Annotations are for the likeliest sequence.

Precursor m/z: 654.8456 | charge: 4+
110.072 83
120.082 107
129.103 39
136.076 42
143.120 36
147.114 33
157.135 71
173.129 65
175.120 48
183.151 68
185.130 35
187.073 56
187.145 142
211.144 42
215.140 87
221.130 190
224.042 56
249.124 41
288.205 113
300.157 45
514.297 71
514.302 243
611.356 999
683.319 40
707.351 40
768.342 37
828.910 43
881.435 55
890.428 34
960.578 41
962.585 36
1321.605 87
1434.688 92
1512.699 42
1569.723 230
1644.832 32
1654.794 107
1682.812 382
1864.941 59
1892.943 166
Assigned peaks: [(175.12, "y1 +R"), (288.21, "y2 +I"), (514.30, "y4 +PE"), (611.36, "y5 +P"), (249.12, "b2 +TF"), (683.32, "b11^2"), (1512.70, "b12 +F"), (1569.72, "b13 +G"), (1682.81, "b14 +L"), (890.43, "b15^2 +P"), (1892.94, "b16 +L"), (881.44, "b15-H2O^2"), (221.13, "a2"), (1864.94, "a16"), (183.15, "internal LP-CO"), (211.14, "internal LP"), (110.07, "immonium H"), (120.08, "immonium F"), (136.08, "immonium Y")]
Possible identities:
1. TFPSEREFYAHFGLPLIPPEIR	0.99
Calculated mass: 2615.3536 Da
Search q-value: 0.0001
From protein: DNA polymerase/3'-5' exonuclease PolX (polX, P94544)
Protein positions: 292-313
Protein's organism: Bacillus subtilis
Observed mass: 2615.353 Da

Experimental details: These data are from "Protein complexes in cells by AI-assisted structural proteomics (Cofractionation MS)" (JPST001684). Species sampled: Bacillus subtilis subsp. subtilis str. 168. Conditions of this sample: strain: 168. Proteolysis was carried out with trypsin. Mass spectrometer: Q Exactive.